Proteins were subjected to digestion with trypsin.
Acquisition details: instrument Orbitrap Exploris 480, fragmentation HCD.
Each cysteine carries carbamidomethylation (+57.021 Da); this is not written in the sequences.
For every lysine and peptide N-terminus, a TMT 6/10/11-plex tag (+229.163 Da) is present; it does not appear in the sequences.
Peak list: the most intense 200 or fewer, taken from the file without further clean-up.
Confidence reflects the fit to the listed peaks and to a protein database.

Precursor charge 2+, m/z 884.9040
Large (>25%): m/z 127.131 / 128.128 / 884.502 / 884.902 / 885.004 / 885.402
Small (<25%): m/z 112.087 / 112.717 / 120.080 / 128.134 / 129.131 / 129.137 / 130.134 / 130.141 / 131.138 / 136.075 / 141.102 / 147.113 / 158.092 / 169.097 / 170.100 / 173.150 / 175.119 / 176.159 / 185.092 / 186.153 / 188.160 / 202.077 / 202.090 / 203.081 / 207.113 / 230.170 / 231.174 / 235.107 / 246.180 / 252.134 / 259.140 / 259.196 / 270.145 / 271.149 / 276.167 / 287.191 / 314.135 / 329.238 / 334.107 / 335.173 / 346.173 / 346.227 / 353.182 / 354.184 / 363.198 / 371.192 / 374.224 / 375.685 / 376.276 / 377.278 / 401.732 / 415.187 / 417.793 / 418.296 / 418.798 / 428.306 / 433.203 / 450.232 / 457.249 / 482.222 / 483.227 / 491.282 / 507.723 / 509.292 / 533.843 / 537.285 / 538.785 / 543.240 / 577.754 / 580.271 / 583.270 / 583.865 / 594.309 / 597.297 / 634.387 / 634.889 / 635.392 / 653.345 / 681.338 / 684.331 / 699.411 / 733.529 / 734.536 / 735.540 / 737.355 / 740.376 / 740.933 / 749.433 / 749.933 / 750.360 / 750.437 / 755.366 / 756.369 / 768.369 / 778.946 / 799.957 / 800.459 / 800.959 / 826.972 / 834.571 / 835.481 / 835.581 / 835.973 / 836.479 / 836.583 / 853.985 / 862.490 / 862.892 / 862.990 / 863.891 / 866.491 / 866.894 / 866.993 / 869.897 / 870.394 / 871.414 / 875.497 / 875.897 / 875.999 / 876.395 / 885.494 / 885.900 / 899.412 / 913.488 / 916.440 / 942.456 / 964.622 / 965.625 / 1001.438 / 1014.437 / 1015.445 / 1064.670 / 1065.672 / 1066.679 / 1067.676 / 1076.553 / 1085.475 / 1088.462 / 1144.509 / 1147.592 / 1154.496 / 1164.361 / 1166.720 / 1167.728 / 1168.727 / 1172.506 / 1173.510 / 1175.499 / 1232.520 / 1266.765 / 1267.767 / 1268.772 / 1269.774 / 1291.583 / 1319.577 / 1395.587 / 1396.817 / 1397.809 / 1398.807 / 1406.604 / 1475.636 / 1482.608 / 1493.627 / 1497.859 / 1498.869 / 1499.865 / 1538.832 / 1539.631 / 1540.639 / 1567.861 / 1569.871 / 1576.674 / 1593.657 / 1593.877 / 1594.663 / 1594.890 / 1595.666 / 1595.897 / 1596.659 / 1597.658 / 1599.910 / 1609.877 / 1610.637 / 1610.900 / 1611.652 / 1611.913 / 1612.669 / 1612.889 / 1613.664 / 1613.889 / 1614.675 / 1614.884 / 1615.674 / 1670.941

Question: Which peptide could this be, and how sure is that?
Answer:
1) GSYGSSMDASFSSTR, 99%

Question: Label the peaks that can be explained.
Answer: y1 +R at 175.12, y2 +T at 276.17, y3 +S at 363.20, y4 +S at 450.23, y5 +F at 597.30, y6 +S at 684.33, y7 +A at 755.37, y9 +MD at 1001.44, y10 +S at 1088.46, y11 +S at 1175.50, y12 +G at 1232.52, y13 +Y at 1395.59, y14 +S at 1482.61, b1 +G at 287.19, b2 +S at 374.22, b3 +Y at 537.29, b4 +G at 594.31, b5 +S at 681.34, b6 +S at 768.37, b7 +M at 899.41, b8 +D at 1014.44, b9 +A at 1085.48, b10 +S at 1172.51, b11 +F at 1319.58, b12 +S at 1406.60, b13 +S at 1493.63, y1-NH3 at 158.09, y2-NH3 at 259.14, y3-NH3 at 346.17, y4-NH3 at 433.20, y5-NH3 at 580.27, y7-H2O at 737.36, b6-H2O at 750.36, b10-H2O at 1154.50, b13-H2O at 1475.64, b14-H2O at 1576.67, a1 at 259.20, a2 at 346.23, a3 at 509.29, a5 at 653.35, a6 at 740.38, a7 at 871.41, a10 at 1144.51, a11 at 1291.58, prec-H2O++ at 875.90, prec++ at 884.90, int(SF-CO) at 207.11, int(SF) at 235.11, int(SMD) at 334.11, R-NH3 immonium at 112.09, F immonium at 120.08, Y immonium at 136.08, intact tag at 230.17, reporter ion at 127.13, reporter ion at 128.13, reporter ion at 128.13, reporter ion at 129.13, reporter ion at 129.14, reporter ion at 130.13, reporter ion at 130.14, reporter ion at 131.14, intact tag 13C at 231.17, y7 13C at 756.37, prec-H2O++ 13C at 876.40, prec++ 13C at 885.40, prec++ 13C2 at 885.90, b8 13C at 1015.45, b10 13C at 1173.51

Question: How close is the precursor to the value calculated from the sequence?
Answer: Taking 884.9041 as the calculated m/z, the error equals -0.1 ppm.

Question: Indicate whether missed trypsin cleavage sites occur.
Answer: No site was missed.

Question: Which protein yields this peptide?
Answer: Proline-specific endopeptidase (AOB46_03455, A0A0N0ZY24, Chryseobacterium indologenes), residues 480 to 494.